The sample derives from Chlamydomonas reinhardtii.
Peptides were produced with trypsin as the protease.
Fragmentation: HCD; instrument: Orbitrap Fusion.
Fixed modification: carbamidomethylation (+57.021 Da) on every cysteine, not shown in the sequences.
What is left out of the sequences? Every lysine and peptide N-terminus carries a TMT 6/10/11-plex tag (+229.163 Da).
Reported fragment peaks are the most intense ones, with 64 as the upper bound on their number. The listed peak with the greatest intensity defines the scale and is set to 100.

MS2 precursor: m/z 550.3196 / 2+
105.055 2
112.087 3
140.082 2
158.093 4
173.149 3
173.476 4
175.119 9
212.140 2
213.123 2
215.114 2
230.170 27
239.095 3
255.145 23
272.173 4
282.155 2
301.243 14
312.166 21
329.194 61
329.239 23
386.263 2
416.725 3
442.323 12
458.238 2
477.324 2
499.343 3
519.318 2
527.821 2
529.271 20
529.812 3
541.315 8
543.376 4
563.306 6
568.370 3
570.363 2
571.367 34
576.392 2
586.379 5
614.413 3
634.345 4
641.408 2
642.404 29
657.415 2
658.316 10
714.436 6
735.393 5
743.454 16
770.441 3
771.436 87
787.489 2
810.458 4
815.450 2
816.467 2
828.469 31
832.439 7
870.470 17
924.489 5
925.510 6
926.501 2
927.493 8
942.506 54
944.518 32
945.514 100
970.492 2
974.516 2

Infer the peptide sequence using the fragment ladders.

In neutral form, the 2+ precursor at m/z 550.3196 has a mass of 1098.625 Da.

y ladder (C-terminus first), start = water + proton (19.018):
y1 175.119: +156.101 = R
y2 272.173: +97.054 = P
y3 329.194: +57.021 = G
y4 458.238: +129.044 = E
y5 529.271: +71.033 = A
y6 658.316: +129.045 = E
The gap from the last y ion to the whole peptide (MH+) is 441.32, which corresponds to maybe L/I + V, after taking off the terminal +229.16; order not shown

Stepping through the b ions from the N-terminus, beginning from a proton (1.007):
b1 329.239: +328.232 = V with the terminal +229.16
b2 442.323: +113.084 = L/I
b3 571.367: +129.044 = E
b4 642.404: +71.037 = A
b5 771.436: +129.032 = E
b6 828.469: +57.033 = G
b7 925.510: +97.041 = P
Step from the final b ion to the whole peptide (MH+ - H2O): 156.11 = R

It matches VLEAEGPR, which is 1098.624 Da by calculation. The mass differences alone cannot distinguish L from I.

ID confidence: 99%
Fragment matches: 112.087 imm. R-NH3; 158.093 y1-NH3; 175.119 y1; 230.170 intact tag; 255.145 y2-NH3; 272.173 y2; 301.243 a1; 312.166 y3-NH3; 329.194 y3; 329.239 b1; 442.323 b2; 458.238 y4; 529.271 y5; 541.315 p-H2O++; 543.376 a3; 571.367 b3; 642.404 b4; 658.316 y6; 743.454 a5; 771.436 b5; 810.458 b6-H2O; 828.469 b6; 925.510 b7